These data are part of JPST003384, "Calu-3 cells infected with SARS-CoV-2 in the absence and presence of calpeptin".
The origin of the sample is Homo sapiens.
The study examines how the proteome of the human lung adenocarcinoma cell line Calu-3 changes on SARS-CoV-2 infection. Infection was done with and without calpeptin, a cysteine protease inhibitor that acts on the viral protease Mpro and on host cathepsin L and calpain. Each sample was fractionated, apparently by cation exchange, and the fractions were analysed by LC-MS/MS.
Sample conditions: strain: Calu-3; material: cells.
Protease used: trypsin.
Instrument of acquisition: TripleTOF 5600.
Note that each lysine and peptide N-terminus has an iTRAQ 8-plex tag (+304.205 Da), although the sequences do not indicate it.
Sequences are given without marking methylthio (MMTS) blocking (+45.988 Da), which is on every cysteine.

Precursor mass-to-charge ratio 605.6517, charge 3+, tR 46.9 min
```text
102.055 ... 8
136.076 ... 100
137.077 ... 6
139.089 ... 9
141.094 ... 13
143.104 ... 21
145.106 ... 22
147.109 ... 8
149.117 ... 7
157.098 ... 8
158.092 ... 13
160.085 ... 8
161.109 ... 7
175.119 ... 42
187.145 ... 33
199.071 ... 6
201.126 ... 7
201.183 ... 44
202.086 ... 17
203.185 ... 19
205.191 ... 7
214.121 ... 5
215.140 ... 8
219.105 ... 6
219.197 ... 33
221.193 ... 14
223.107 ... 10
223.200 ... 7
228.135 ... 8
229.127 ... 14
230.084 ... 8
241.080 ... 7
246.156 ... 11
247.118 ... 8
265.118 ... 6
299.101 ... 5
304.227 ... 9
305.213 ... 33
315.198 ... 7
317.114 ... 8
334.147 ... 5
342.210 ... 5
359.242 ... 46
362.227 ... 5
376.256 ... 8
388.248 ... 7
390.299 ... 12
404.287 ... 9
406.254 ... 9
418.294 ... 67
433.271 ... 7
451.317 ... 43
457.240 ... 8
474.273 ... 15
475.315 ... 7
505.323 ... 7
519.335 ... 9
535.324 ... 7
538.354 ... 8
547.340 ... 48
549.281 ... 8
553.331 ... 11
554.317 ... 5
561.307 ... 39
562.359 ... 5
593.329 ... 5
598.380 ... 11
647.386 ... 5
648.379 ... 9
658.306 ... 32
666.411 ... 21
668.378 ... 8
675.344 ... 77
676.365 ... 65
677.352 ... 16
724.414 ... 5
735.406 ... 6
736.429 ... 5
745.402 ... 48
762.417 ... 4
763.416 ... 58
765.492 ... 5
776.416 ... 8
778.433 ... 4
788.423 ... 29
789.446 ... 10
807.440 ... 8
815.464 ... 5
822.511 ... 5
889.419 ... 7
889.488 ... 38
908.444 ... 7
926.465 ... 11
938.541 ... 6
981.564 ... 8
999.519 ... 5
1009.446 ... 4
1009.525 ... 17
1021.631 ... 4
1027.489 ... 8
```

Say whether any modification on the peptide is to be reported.
Modifications to report: none.

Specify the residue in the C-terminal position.
Arginine [R].

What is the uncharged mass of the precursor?
Applying (m/z − 1.00728) × 3 yields 1813.933 Da.

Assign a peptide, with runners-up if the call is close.
LEESYTLNSDLAR - 0.99

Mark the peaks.
102.055 imm. E, 136.076 imm. Y, 137.077 imm. Y 13C, 158.092 y(1)-17, 175.119 y(1), 187.145 int TL-28, 215.140 int TL, 228.135 int LN, 229.127 y(2)-17, 246.156 y(2), 265.118 int YT, 305.213 tag ion, 342.210 y(3)-17, 359.242 y(3), 390.299 a(1), 418.294 b(1), 457.240 y(4)-17, 474.273 y(4), 519.335 a(2), 547.340 b(2), 561.307 y(5), 648.379 a(3), 658.306 y(6)-17, 675.344 y(6), 745.402 b(4)-18, 763.416 b(4), 788.423 y(7), 889.488 y(8), 926.465 b(5), 1009.525 b(6)-18

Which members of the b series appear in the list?
b1, b2, b4 and b5.